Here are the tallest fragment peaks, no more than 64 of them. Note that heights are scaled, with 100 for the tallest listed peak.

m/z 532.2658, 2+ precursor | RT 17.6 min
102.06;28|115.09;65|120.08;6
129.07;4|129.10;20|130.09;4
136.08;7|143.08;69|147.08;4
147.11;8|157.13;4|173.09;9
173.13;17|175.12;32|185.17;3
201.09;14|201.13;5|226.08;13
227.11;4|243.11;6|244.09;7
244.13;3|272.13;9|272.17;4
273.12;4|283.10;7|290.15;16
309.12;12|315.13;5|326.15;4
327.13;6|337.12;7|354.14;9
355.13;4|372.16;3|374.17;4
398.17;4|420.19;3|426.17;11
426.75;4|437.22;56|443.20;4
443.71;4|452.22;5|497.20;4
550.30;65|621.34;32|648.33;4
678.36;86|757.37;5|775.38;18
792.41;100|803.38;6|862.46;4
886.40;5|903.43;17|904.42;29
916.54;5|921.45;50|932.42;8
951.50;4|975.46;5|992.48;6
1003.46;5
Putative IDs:
#1 AAENGALFDR [very high, 99%]
Chemical formula: C45H70N14O16
Calculated mass: 1062.5094 Da
Precursor error: +7.2 ppm
Explained intensity: 81%
Bonds covered: 9 of 9
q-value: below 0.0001
Measured neutral mass: 1062.517 Da
Assigned peaks: 175.12 -> y1+; 290.15 -> y2+; 437.22 -> y3+; 550.30 -> y4+; 621.34 -> y5+; 678.36 -> y6+; 792.41 -> y7+; 921.45 -> y8+; 992.48 -> y9+; 143.08 -> b2+; 272.13 -> b3+; 443.20 -> b5+; 273.12 -> y2-NH3+; 420.19 -> y3-NH3+; 775.38 -> y7-NH3+; 903.43 -> y8-H2O+; 904.42 -> y8-NH3+; 452.22 -> y8-H2O++; 975.46 -> y9-NH3+; 426.17 -> b5-NH3+; 497.20 -> b6-NH3+; 115.09 -> a2+; 244.13 -> a3+; 129.07 -> internal GA; 173.09 -> internal AE-CO; 201.09 -> internal AE; 226.08 -> internal EN-H2O; 243.11 -> internal NGA; 244.09 -> internal EN; 315.13 -> internal AEN; 372.16 -> internal AENG; 102.06 -> E immonium; 120.08 -> F immonium

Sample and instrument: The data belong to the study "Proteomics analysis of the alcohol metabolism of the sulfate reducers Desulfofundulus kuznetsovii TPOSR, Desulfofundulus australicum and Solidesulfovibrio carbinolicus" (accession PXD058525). Protease used: trypsin. Acquisition details: instrument Orbitrap Exploris 480, fragmentation HCD.